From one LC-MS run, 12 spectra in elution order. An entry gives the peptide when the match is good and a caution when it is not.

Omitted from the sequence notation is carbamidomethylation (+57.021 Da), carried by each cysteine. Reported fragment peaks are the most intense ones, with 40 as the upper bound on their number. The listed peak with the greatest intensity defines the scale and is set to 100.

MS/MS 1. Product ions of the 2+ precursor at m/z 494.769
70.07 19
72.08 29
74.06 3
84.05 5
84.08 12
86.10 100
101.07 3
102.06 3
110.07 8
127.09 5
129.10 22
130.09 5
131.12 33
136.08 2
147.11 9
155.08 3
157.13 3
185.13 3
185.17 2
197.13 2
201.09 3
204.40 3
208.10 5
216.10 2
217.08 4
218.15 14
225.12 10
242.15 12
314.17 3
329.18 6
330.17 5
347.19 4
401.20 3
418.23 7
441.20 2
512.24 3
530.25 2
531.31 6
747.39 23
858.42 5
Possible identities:
1. LQSELAEAK: confident
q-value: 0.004
Marked peaks: 84.05 is immonium E-H2O, 84.08 is immonium K-NH3, 86.10 is immonium L/I, 101.07 is immonium Q, 102.06 is immonium E, 129.10 is y_1-H2O, 130.09 is y_1-NH3, 147.11 is y_1, 157.13 is internal-LA-CO, 185.13 is internal-LA, 201.09 is internal-AE, 216.10 is internal-QS, 217.08 is internal-SE, 218.15 is y_2, 225.12 is b_2-NH3, 242.15 is b_2, 314.17 is internal-ELA, 329.18 is b_3, 330.17 is y_3-NH3, 347.19 is y_3, 401.20 is y_4-NH3, 418.23 is y_4, 441.20 is b_4-NH3, 531.31 is y_5, 747.39 is y_7, 858.42 is y_8-NH3

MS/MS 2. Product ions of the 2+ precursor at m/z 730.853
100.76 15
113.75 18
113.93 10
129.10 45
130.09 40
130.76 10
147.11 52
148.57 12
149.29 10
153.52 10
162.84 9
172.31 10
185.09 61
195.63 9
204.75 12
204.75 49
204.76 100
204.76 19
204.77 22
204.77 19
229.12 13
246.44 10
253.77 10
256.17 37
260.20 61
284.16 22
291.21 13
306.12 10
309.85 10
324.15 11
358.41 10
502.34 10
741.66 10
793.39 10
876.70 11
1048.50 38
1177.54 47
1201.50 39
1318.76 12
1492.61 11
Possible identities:
1. (ac)-AAVESSNNRDDLK: fairly confident
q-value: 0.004
Marked peaks: 129.10 is y_1-H2O, 130.09 is y_1-NH3, 147.11 is y_1, 185.09 is b_2, 229.12 is internal-VE, 256.17 is a_3, 260.20 is y_2, 284.16 is b_3, 1048.50 is y_9, 1177.54 is y_10, 1201.50 is b_11

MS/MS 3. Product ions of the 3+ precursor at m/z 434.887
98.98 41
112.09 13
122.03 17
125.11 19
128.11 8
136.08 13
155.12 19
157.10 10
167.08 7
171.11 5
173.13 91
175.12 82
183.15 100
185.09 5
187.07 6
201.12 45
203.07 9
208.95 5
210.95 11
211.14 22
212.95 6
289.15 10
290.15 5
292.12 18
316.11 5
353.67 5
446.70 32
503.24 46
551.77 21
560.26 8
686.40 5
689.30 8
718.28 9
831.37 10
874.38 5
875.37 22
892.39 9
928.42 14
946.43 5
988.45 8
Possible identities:
1. LSPSPGCKVSDR: tentative
Marked peaks: 112.09 is immonium R-NH3, 173.13 is a_2, 175.12 is y_1, 201.12 is b_2, 290.15 is y_2, 503.24 is y_9++, 551.77 is y_10++, 988.45 is y_9-NH3

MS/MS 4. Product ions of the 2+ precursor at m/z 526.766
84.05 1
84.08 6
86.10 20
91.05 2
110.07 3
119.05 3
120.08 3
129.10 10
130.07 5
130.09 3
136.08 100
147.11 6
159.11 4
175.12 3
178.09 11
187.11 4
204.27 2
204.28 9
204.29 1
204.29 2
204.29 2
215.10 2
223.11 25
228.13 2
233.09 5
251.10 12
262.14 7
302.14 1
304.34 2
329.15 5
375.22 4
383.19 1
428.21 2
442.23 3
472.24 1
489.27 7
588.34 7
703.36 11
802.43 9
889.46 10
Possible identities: not identified

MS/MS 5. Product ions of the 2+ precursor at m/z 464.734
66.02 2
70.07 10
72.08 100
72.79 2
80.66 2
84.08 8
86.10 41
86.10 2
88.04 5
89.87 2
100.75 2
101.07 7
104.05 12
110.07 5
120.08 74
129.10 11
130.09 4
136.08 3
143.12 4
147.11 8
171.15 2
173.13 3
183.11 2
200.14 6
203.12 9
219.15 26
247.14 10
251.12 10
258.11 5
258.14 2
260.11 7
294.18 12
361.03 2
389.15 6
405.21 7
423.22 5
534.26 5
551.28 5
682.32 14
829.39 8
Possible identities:
1. FVMQEFK: fairly confident
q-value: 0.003
Marked peaks: 72.08 is immonium V, 84.08 is immonium K-NH3, 101.07 is immonium Q, 104.05 is immonium M, 120.08 is immonium F, 129.10 is y_1-H2O, 130.09 is y_1-NH3, 147.11 is y_1, 219.15 is a_2, 247.14 is b_2, 258.11 is internal-QE, 260.11 is internal-MQ, 294.18 is y_2, 389.15 is internal-MQE, 405.21 is y_3-H2O, 423.22 is y_3, 534.26 is y_4-NH3, 551.28 is y_4, 682.32 is y_5

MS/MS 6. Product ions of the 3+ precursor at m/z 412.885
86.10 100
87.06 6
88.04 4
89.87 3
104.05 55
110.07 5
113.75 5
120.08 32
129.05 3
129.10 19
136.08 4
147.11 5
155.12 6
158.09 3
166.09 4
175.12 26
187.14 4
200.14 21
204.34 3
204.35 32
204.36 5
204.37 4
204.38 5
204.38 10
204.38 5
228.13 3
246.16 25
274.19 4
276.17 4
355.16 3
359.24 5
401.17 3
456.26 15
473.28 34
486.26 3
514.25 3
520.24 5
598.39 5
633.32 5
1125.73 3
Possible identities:
1. FKEDLMNIAR: confident
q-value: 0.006
Marked peaks: 86.10 is immonium L/I, 87.06 is immonium N, 88.04 is immonium D, 104.05 is immonium M, 120.08 is immonium F, 158.09 is y_1-NH3, 175.12 is y_1, 200.14 is internal-NI-CO, 228.13 is internal-NI, 246.16 is y_2, 276.17 is b_2, 359.24 is y_3, 456.26 is y_4-NH3, 473.28 is y_4, 486.26 is internal-KEDL, 520.24 is b_4, 633.32 is b_5

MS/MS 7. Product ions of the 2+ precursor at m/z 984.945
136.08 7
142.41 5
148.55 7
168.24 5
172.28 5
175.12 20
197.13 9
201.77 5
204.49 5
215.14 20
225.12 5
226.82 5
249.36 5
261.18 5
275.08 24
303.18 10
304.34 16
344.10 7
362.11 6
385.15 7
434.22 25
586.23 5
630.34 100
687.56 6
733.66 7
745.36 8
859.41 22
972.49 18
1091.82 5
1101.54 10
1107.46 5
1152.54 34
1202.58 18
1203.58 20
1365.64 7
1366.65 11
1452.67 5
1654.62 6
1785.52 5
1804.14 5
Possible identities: no peptide assigned

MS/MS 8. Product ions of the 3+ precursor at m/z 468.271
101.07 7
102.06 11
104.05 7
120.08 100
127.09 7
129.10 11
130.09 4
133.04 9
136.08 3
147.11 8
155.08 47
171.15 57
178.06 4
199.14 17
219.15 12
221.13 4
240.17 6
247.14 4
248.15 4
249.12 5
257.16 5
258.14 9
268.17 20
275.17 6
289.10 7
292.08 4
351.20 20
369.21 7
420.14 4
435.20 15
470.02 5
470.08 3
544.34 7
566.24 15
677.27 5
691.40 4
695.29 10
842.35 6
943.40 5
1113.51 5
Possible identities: no reliable match

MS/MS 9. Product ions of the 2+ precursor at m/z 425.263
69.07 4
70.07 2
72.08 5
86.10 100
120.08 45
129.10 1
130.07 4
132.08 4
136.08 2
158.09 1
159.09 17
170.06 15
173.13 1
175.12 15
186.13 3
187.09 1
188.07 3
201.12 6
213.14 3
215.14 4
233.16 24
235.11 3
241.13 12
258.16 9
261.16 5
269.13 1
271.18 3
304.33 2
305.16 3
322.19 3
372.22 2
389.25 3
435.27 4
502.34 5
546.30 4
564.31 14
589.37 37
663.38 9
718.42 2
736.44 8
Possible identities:
1. IFSLTLR: tentative
2. LFSLTLR: doubtful
Marked peaks (best match): 86.10 is immonium L/I, 120.08 is immonium F, 158.09 is y_1-NH3, 173.13 is internal-SL-CO, 175.12 is y_1, 201.12 is internal-SL, 215.14 is internal-LT, 233.16 is a_2, 235.11 is internal-FS, 261.16 is b_2, 271.18 is y_2-NH3, 372.22 is y_3-NH3, 389.25 is y_3, 502.34 is y_4, 589.37 is y_5, 718.42 is y_6-H2O, 736.44 is y_6

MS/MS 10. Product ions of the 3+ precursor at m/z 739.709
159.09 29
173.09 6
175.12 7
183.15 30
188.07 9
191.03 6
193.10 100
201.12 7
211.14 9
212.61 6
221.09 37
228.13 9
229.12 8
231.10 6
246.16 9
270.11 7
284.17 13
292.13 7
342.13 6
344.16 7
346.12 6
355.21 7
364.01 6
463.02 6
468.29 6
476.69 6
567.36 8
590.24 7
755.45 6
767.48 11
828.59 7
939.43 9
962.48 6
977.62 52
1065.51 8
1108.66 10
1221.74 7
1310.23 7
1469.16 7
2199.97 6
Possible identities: none found

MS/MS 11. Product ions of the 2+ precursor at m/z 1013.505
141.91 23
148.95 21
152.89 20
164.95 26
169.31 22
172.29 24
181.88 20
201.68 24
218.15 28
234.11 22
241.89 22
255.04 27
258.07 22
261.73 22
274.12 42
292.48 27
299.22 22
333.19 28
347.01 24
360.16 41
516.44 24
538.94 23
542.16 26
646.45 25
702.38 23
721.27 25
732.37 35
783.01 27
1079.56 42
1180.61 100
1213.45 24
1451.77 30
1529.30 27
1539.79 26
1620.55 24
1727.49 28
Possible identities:
1. LCVDSSAITGLVQWYGTR: fairly confident
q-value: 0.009
Marked peaks: 274.12 is b_2, 333.19 is y_3, 1079.56 is y_9, 1180.61 is y_10, 1451.77 is y_13

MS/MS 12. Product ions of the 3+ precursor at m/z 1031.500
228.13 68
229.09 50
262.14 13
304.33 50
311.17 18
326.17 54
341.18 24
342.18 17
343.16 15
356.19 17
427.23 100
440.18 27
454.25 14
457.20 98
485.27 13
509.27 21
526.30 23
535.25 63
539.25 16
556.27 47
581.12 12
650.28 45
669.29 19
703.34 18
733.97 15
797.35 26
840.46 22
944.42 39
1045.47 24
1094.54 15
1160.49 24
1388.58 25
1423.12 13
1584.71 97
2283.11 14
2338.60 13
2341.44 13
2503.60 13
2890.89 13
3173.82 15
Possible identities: unidentified
A peptide near this m/z would explain some peaks: NIQAVSNILDNPVEPVNNDTFFDCLDK, charge 3, m/z 1031.16; its peaks: 228.13 is b_2, 262.14 is y_2, 356.19 is b_3, 427.23 is b_4, 526.30 is b_5, 535.25 is y_4, 650.28 is y_5, 797.35 is y_6, 840.46 is b_8, 944.42 is y_7, 1045.47 is y_8, 1160.49 is y_9, 1388.58 is y_11, 1584.71 is y_13

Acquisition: Digestion enzyme: trypsin. The measurements were made on Q Exactive.